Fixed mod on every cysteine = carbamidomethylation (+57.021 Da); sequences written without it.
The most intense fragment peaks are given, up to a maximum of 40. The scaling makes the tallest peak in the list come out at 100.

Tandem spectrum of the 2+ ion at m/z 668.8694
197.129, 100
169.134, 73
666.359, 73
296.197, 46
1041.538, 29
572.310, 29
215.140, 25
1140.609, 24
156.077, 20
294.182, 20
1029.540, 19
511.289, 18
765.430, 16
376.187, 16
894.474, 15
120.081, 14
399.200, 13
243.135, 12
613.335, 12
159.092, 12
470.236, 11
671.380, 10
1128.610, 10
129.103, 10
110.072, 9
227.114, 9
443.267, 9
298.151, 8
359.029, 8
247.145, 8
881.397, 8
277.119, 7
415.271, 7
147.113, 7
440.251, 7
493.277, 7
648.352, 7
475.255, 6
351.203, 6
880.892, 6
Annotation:
mz,ion
156.077,y1
227.114,y2
298.151,y3
399.200,y4
470.236,y5
666.359,y7
765.430,y8
894.474,y9
1041.538,y10
1140.609,y11
197.129,b2
296.197,b3
443.267,b4
572.310,b5
671.380,b6
648.352,y7-H2O
169.134,a2
415.271,a4
247.145,internal-VF
277.119,internal-FE
376.187,internal-VFE
440.251,internal-PVATA
475.255,internal-VVFE
511.289,internal-PVATAA
110.072,Imm-H
120.081,Imm-F
Proposed peptide: PVVFEVPVATAAH
Confidence: secure
Could also be: none in contention
Mods: none | Intensity explained: 78% | Bonds covered: 10 of 12 | Organism: Homo sapiens | Order taken from the database: P1-V2, P7-V8

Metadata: The sample analysed here came from Homo sapiens. Fragment ions were generated by HCD.